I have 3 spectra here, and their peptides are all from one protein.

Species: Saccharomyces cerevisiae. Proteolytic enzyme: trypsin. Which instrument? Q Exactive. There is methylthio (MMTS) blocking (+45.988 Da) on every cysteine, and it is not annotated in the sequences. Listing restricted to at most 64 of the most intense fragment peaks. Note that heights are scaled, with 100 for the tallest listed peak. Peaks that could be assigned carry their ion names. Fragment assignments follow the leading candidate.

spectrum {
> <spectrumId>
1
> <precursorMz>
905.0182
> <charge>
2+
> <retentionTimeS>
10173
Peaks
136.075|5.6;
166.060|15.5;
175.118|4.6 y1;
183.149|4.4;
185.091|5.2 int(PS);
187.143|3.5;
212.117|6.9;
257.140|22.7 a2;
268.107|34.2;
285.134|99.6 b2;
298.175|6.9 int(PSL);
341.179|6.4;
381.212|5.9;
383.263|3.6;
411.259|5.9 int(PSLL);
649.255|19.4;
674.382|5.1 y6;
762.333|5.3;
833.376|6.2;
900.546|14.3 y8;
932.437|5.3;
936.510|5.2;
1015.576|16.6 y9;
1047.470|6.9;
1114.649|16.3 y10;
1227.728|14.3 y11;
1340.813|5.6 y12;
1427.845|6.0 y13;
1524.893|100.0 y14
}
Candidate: FHPSLLVDLLTSLTPR
Probability correct: 99%
Competing matches: nothing close

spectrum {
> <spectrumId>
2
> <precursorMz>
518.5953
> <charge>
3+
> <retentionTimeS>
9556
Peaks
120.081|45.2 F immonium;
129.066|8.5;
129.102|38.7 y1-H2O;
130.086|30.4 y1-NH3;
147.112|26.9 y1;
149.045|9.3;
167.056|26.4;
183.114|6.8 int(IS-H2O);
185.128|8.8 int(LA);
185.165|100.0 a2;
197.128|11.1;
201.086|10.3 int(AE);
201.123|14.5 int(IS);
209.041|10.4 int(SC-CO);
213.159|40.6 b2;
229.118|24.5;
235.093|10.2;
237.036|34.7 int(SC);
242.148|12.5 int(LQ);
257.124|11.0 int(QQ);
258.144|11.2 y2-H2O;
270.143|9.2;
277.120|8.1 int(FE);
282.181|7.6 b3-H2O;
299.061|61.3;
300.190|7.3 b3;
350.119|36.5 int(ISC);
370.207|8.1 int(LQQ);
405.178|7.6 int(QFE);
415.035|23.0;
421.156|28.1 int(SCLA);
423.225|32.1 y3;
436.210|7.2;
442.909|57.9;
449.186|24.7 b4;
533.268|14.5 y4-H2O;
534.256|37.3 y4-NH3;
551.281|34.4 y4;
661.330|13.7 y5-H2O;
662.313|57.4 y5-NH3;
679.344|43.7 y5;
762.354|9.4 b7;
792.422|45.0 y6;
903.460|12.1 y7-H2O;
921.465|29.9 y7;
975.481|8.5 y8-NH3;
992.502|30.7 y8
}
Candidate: VISCLAELQQFEK
Probability correct: 99%
Competing matches: nothing close

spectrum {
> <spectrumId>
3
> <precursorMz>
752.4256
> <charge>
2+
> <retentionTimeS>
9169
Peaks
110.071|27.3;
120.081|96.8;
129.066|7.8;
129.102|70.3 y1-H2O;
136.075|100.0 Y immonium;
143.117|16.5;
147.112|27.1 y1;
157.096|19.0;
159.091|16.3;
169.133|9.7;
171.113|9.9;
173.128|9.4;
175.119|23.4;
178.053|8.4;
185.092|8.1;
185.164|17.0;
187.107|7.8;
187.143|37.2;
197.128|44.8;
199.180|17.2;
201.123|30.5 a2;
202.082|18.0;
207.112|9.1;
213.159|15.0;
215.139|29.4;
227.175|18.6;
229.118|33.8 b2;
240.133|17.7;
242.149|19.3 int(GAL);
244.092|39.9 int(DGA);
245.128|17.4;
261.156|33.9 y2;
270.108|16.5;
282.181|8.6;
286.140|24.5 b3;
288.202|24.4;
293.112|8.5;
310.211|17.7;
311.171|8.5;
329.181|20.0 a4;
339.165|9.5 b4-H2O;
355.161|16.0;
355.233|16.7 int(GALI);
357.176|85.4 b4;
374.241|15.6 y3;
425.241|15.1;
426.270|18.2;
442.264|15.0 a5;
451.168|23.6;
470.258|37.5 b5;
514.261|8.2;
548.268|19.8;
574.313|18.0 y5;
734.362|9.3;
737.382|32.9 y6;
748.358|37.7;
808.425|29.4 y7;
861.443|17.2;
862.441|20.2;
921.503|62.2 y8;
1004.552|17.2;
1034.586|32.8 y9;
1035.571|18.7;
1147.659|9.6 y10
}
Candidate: IDGALILAYAELNK
Probability correct: 99%
Competing matches: nothing close

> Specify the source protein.
Clathrin heavy chain (CHC1, P22137).